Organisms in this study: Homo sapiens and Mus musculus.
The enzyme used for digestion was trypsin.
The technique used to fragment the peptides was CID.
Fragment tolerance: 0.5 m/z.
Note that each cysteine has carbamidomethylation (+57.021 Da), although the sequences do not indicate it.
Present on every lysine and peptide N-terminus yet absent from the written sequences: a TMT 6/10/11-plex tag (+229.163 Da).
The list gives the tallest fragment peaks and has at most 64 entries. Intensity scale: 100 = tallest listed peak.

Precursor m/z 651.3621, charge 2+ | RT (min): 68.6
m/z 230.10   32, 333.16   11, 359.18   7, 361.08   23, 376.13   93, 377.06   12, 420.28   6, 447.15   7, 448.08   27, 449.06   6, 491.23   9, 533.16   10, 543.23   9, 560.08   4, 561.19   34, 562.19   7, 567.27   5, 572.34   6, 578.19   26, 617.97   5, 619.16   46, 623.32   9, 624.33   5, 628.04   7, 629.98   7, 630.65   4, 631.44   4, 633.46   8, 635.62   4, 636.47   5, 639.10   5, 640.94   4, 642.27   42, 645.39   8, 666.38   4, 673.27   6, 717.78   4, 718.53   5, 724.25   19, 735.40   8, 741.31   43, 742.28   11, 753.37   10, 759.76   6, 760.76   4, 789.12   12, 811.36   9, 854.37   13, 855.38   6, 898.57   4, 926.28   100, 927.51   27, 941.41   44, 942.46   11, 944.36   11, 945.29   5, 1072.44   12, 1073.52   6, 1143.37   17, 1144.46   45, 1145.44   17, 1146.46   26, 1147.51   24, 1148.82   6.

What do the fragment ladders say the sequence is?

The uncharged mass of the precursor at m/z 651.3621 (2+) is 1300.710 Da.

The y series is read from the C-terminus and starts from water plus a proton (19.018):
y1 376.13: +357.11 = K(+229.16)
y2 491.23: +115.10 = D
y3 578.19: +86.96 = S
y4 741.31: +163.12 = Y
y5 854.37: +113.06 = L/I
y6 941.41: +87.04 = S
From the end of the y ladder to the whole peptide (MH+): 360.31 = M with the terminal +229.16

b series, N-terminal end first, starting from the mass of a proton (1.007):
b1 361.08: +360.07 = M with the terminal +229.16
b2 448.08: +87.00 = S
b3 561.19: +113.11 = L/I
b4 724.25: +163.06 = Y
b5 811.36: +87.11 = S
b6 926.28: +114.92 = D
From: last b ion; to: whole peptide (MH+ - H2O); difference: 357.43 = K(+229.16)

The peptide assignment is MSIYSDK, for which the calculated mass is 1300.710 Da. The masses do not tell L from I, so that choice is not read from the ladders.

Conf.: firm
Annotation:
- 333.16: a1+
- 359.18: y1-NH3+
- 361.08: b1+
- 376.13: y1+
- 377.06: y1+ isotope
- 448.08: b2+
- 449.06: b2+ isotope
- 491.23: y2+
- 533.16: a3+
- 543.23: b3-H2O+
- 561.19: b3+
- 562.19: b3+ isotope
- 578.19: y3+
- 642.27: prec-H2O++
- 724.25: b4+
- 741.31: y4+
- 742.28: y4+ isotope
- 811.36: b5+
- 854.37: y5+
- 855.38: y5+ isotope
- 926.28: b6+
- 941.41: y6+
- 942.46: y6+ isotope